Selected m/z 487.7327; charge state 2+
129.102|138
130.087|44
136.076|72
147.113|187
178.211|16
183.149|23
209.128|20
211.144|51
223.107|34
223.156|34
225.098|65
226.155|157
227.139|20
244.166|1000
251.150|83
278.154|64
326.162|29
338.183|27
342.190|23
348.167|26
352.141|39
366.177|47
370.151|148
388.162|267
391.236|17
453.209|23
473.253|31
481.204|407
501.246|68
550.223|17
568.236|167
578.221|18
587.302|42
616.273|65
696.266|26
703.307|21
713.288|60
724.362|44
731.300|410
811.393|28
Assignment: YSHLDDPK [0.99]
Intensity explained: 87% | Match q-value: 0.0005 | Specificity: one end was not made by the enzyme
Peak identities: 129.10 is y1-H2O, 130.09 is y1-NH3, 136.08 is imm Y, 147.11 is y1, 223.11 is a2, 223.16 is HL-CO internal, 225.10 is SH internal, 226.16 is y2-H2O, 227.14 is y2-NH3, 244.17 is y2, 251.15 is HL internal, 338.18 is SHL internal, 366.18 is HLD internal, 370.15 is b3-H2O, 388.16 is b3, 453.21 is SHLD internal, 473.25 is a4, 481.20 is HLDD internal, 501.25 is b4, 587.30 is y5, 616.27 is b5, 703.31 is a6, 713.29 is b6-H2O, 724.36 is y6, 731.30 is b6, 811.39 is y7

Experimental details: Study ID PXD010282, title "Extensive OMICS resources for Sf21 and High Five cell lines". Species listed for the study: Spodoptera frugiperda and Trichoplusia ni. Protease: trypsin. Fragment m/z values are singly charged equivalents where a charge could be assigned, and as recorded otherwise.